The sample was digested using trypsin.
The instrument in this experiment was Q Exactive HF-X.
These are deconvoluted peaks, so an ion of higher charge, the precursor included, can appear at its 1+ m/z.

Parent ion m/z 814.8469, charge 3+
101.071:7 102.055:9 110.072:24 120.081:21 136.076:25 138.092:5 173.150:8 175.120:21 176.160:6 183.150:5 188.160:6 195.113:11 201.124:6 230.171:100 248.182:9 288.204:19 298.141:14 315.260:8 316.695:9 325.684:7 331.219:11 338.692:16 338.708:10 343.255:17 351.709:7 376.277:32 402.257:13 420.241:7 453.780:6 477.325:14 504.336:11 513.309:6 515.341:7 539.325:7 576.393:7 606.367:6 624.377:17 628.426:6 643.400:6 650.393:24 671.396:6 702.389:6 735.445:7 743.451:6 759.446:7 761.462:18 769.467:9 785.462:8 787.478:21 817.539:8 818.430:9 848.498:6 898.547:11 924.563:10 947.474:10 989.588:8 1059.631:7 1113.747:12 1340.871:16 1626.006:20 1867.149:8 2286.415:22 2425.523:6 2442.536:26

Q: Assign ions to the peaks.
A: 376.277 = y1+ +K(tmt), 477.325 = y2+ +T, 576.393 = y3+ +V, 817.539 = y5+ +LQ, 989.588 = y7+ +GD, 331.219 = b1+ +(tmt)-T, 402.257 = b2+ +A, 515.341 = b3+ +I, 643.400 = b5+ +GA, 1113.747 = b7+ +LK(tmt), 1340.871 = b9+ +LN, 1626.006 = b12+ +IGD, 1867.149 = b14+ +LQ, 2442.536 = prec+, 101.071 = immonium Q, 230.171 = cleaved tag

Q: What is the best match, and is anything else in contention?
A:
1. (tmt)-TAIGALK(tmt)LNIGDLQVTK(tmt) 99%

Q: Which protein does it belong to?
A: 26S proteasome non-ATPase regulatory subunit 13 (PSMD13, Q9UNM6), residues 116 to 132.